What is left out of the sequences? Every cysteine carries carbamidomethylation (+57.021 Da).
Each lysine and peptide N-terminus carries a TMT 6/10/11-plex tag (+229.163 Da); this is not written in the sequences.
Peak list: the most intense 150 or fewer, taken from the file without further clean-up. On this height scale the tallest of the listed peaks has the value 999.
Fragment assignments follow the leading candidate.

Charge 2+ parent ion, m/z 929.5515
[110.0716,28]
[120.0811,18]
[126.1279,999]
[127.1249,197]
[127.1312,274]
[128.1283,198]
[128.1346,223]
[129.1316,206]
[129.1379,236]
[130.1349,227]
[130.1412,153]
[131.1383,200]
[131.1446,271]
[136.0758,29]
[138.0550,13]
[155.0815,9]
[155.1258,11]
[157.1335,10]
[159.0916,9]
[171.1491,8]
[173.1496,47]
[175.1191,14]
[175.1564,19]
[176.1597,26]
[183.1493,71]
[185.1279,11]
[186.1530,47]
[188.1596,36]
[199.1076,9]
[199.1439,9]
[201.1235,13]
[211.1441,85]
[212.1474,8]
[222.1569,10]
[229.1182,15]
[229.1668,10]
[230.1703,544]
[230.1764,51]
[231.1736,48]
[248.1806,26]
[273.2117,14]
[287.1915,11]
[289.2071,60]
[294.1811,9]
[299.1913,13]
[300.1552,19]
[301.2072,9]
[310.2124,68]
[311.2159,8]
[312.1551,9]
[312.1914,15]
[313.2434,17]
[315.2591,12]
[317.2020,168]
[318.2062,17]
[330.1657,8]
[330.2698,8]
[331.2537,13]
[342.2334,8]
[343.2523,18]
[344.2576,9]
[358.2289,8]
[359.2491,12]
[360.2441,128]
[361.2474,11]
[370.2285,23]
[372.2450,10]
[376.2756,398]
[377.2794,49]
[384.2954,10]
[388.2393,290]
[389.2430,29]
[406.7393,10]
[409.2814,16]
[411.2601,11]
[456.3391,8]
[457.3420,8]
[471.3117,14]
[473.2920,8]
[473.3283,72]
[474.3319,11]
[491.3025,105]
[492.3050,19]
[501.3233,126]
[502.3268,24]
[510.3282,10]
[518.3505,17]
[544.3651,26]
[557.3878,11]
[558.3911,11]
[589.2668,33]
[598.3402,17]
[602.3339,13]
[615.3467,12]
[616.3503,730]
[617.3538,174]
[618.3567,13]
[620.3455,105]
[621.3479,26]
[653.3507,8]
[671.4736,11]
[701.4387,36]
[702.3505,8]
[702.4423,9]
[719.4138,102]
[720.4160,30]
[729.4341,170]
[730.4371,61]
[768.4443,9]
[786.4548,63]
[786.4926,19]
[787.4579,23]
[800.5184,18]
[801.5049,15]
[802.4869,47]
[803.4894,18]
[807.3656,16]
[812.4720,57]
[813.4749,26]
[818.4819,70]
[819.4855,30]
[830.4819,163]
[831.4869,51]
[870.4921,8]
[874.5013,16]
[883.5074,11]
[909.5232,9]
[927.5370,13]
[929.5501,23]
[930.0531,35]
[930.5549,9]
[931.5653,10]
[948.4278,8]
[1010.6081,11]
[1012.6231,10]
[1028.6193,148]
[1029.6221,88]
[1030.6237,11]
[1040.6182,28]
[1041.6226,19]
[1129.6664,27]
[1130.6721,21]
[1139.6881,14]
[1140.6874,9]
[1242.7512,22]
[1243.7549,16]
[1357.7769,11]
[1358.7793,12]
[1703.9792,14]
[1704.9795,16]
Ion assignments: 376.2756 = y1 +K, 491.3025 = y2 +D, 620.3455 = y3 +E, 719.4138 = y4 +V, 818.4819 = y5 +V, 931.5653 = y6 +I, 1028.6193 = y7 +P, 1129.6664 = y8 +T, 1242.7512 = y9 +L, 1357.7769 = y10 +D, 317.2020 = b1 +S, 388.2393 = b2 +A, 501.3233 = b3 +I, 616.3503 = b4 +D, 729.4341 = b5 +L, 830.4819 = b6 +T, 927.5370 = b7 +P, 1040.6182 = b8 +I, 1139.6881 = b9 +V, 359.2491 = y1-NH3, 473.2920 = y2-H2O, 602.3339 = y3-H2O, 1010.6081 = y7-H2O, 370.2285 = b2-H2O, 598.3402 = b4-H2O, 812.4720 = b6-H2O, 909.5232 = b7-H2O, 289.2071 = a1, 360.2441 = a2, 473.3283 = a3, 701.4387 = a5, 802.4869 = a6, 1012.6231 = a8, 929.5501 = p^2, 157.1335 = int. AI-CO, 171.1491 = int. VV-CO, 183.1493 = int. PI-CO, 185.1279 = int. AI, 199.1076 = int. TP, 199.1439 = int. VV, 201.1235 = int. ID-CO, 211.1441 = int. PI, 229.1182 = int. ID, 294.1811 = int. LTP-H2O, 300.1552 = int. AID, 310.2124 = int. PIV, 312.1551 = int. DLT-H2O, 312.1914 = int. LTP, 330.1657 = int. DLT, 409.2814 = int. PIVV, 411.2601 = int. TPIV, 653.3507 = int. PIVVED, 230.1703 = cleaved tag, 126.1279 = reporter, 127.1249 = reporter, 127.1312 = reporter, 128.1283 = reporter, 128.1346 = reporter, 129.1316 = reporter, 129.1379 = reporter, 130.1349 = reporter, 130.1412 = reporter, 131.1383 = reporter, 131.1446 = reporter, 212.1474 = int. PI isotope, 231.1736 = cleaved tag isotope, 311.2159 = int. PIV isotope, 318.2062 = b1 isotope, 361.2474 = a2 isotope, 377.2794 = y1 isotope, 389.2430 = b2 isotope, 474.3319 = a3 isotope, 492.3050 = y2 isotope, 502.3268 = b3 isotope, 617.3538 = b4 isotope, 618.3567 = b4 2nd isotope, 621.3479 = y3 isotope, 702.4423 = a5 isotope, 720.4160 = y4 isotope, 730.4371 = b5 isotope, 803.4894 = a6 isotope, 813.4749 = b6-H2O isotope, 819.4855 = y5 isotope, 831.4869 = b6 isotope, 930.0531 = p^2 isotope, 930.5549 = p^2 2nd isotope, 1029.6221 = y7 isotope, 1030.6237 = y7 2nd isotope, 1041.6226 = b8 isotope, 1130.6721 = y8 isotope, 1140.6874 = b9 isotope, 1243.7549 = y9 isotope, 1358.7793 = y10 isotope
Sequences that fit:
1) SAIDLTPIVVEDK - 99%
Molecular formula: C78[13C]8H146N16[15N]2O26; Calculated monoisotopic mass: 1857.0865 Da; Precursor mass error: +1.1 ppm; Share of listed intensity explained: 89%; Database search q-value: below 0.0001; Protein match: Chromodomain-helicase-DNA-binding protein 4 (CHD4, Q14839); Residues: 1648-1660; Neutral mass: 1857.088 Da; Order not shown by the fragments: none

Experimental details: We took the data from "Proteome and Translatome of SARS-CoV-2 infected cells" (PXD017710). Taxon: Homo sapiens. Recorded for this sample: run type: fraction series; material: cells; fraction: 4. Proteins were cut into peptides with trypsin. The fragmentation method was HCD, and the measurements were made on Q Exactive HF.